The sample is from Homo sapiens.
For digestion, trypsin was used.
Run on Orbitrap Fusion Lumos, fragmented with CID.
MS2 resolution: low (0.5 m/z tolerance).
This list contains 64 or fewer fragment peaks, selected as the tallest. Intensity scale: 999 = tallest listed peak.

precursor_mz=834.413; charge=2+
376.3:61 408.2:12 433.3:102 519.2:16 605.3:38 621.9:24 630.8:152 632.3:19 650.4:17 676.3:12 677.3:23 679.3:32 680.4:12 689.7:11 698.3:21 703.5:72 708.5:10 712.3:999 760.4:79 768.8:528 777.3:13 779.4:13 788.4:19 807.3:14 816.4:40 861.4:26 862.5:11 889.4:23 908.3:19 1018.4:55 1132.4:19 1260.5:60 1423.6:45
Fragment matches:
y3	408.2
b4	760.4
b5	889.4
b9	1423.6
a5	861.4
y10-H2O^2 or b8^2	630.8
Likeliest peptide: [+229.1629]-C[+57.0215]ELQEENQYLI
Reliability: very likely, 90%
Chemical formula: C69[13C]4H115N16[15N]O25S
Matched intensity: 13%
Backbone bonds with an ion: 4 of 10
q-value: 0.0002
Protein match: DNA ligase 4 (LIG4, P49917)
Residues: 901-911